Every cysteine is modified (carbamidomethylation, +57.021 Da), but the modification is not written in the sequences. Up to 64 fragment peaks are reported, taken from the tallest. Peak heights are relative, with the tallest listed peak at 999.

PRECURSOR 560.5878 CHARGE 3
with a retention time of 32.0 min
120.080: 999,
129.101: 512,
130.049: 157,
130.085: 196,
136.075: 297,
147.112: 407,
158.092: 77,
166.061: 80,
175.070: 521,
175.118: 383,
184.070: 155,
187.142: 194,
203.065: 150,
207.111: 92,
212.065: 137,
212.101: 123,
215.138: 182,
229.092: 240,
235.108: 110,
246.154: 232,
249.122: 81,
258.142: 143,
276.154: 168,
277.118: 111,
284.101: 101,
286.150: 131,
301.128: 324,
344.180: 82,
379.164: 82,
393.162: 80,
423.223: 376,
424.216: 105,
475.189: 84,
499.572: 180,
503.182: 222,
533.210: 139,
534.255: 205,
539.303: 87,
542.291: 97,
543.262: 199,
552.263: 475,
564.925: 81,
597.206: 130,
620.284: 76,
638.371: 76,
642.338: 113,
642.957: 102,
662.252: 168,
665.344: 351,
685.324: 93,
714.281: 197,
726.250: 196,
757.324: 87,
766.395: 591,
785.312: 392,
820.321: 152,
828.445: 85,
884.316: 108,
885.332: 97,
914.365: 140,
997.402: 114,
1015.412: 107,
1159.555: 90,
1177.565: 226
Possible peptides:
- DSYHPNAETLEFEK, probability 99%
Modifications: none
Molecular formula: C74H106N18O27
Calculated monoisotopic mass: 1678.7475 Da
Mass error: -3.5 ppm
Explained intensity: 66%
Backbone bonds with an ion: 10 of 13
Protein match: Flocculation protein FLO11 (tsct-2, A0A7R9SUI8)
Precursor neutral mass: 1678.742 Da
Residues the ladder does not order: D1-S2, Y3-H4, P5-N6
Annotated peaks:
120.080: 999 (immonium F),
129.101: 512 (y1-H2O),
130.049: 157 (?),
130.085: 196 (y1-NH3),
136.075: 297 (immonium Y),
147.112: 407 (y1),
158.092: 77 (?),
166.061: 80 (?),
175.070: 521 (a2),
175.118: 383 (?),
184.070: 155 (?),
187.142: 194 (internal-TL-CO),
203.065: 150 (b2),
207.111: 92 (?),
212.065: 137 (?),
212.101: 123 (internal-PN),
215.138: 182 (internal-TL),
229.092: 240 (?),
235.108: 110 (?),
246.154: 232 (?),
249.122: 81 (internal-EF-CO),
258.142: 143 (y2-H2O),
276.154: 168 (y2),
277.118: 111 (internal-EF),
284.101: 101 (?),
286.150: 131 (?),
301.128: 324 (internal-YH),
344.180: 82 (internal-ETL),
379.164: 82 (?),
393.162: 80 (b7^2+),
423.223: 376 (y3),
424.216: 105 (?),
475.189: 84 (a4),
499.572: 180 (?),
503.182: 222 (b4),
533.210: 139 (?),
534.255: 205 (y4-H2O),
539.303: 87 (?),
542.291: 97 (?),
543.262: 199 (?),
552.263: 475 (y4),
564.925: 81 (?),
597.206: 130 (?),
620.284: 76 (?),
638.371: 76 (?),
642.338: 113 (?),
642.957: 102 (?),
662.252: 168 (?),
665.344: 351 (y5),
685.324: 93 (?),
714.281: 197 (b6),
726.250: 196 (?),
757.324: 87 (a7),
766.395: 591 (y6),
785.312: 392 (b7),
820.321: 152 (?),
828.445: 85 (?),
884.316: 108 (?),
885.332: 97 (?),
914.365: 140 (b8),
997.402: 114 (b9-H2O),
1015.412: 107 (b9),
1159.555: 90 (y10-H2O),
1177.565: 226 (y10)

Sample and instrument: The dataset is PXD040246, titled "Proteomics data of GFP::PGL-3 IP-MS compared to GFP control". The analysed material came from Caenorhabditis elegans. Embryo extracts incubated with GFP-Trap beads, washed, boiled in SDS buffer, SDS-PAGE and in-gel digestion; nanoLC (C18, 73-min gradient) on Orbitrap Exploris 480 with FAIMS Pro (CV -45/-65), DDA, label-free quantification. Sample conditions: material: embryos; treatment: heat stress (26 °C); extract: GFP-Trap immunoprecipitation. Digestion protease: trypsin. MS2 spectra: HCD, acquired on Orbitrap Exploris 480.